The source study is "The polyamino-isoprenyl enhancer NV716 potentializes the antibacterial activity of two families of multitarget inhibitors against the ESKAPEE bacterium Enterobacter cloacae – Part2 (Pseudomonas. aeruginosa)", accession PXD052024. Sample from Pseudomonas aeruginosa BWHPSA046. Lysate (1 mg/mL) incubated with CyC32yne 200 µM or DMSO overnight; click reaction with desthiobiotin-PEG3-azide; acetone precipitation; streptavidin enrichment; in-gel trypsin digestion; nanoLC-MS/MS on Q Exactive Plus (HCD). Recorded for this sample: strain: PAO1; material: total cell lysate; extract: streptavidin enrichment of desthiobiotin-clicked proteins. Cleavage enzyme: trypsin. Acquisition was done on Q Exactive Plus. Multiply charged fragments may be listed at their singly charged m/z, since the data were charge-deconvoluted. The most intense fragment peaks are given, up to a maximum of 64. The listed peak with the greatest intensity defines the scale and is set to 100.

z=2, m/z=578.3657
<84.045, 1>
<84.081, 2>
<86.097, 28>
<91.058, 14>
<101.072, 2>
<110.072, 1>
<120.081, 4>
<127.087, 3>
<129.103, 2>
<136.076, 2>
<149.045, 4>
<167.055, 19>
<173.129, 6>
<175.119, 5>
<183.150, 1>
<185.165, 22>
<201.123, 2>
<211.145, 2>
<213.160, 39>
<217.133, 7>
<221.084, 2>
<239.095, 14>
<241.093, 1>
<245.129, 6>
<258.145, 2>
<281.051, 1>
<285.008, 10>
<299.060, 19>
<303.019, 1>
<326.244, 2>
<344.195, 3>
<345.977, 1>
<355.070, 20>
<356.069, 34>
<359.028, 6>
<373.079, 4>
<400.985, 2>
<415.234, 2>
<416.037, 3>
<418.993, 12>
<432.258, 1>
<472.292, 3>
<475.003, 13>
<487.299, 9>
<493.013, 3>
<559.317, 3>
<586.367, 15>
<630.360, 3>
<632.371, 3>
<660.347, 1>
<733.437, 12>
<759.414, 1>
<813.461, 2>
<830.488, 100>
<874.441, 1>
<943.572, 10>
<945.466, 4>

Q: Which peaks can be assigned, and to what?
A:
  175.119 y1+ +R
  487.299 y4+ +ALQ
  586.367 y5+ +V
  733.437 y6+ +F
  830.488 y7+ +P
  943.572 y8+ +L
  472.292 y8++
  213.160 b2+ +VL
  326.244 b3+ +L
  813.461 y7-NH3+
  185.165 a2+
  183.150 internal-LP-CO
  211.145 internal-LP
  217.133 internal-PF-CO
  245.129 internal-PF
  344.195 internal-PFV
  415.234 internal-PFVA
  84.045 Imm-Q-NH3
  86.097 Imm-L/I
  101.072 Imm-Q
  120.081 Imm-F

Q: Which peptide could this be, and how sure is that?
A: VLLPFVALQR (0.99)